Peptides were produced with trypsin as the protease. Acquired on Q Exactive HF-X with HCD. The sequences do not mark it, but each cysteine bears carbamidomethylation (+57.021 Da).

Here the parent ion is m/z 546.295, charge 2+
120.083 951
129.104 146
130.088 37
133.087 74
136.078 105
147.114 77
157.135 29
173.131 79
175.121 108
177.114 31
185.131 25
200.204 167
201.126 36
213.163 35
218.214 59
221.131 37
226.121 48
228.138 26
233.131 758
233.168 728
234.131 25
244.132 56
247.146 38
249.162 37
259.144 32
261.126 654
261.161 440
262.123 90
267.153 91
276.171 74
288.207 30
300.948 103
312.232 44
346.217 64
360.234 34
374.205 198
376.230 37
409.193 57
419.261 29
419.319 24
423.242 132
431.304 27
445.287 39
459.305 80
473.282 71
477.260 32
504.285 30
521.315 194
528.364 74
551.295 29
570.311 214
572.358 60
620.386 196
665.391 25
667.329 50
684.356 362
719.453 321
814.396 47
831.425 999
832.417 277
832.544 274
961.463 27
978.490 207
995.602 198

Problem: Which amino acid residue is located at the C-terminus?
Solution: The residue is arginine (R).

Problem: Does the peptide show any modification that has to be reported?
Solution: No.

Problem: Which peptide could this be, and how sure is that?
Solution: LFFNFFTR
ID confidence: almost certain

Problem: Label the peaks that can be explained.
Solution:
ion	m/z
imm. F	120.083
y1	175.121
a2	233.168
y2-NH3	259.144
b2	261.161
FN internal	262.123
y2	276.171
FFN internal	409.193
y3	423.242
y4	570.311
y5-NH3	667.329
y5	684.356
y6-NH3	814.396
y6	831.425
y7-NH3	961.463
y7	978.490

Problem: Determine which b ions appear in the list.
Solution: b2.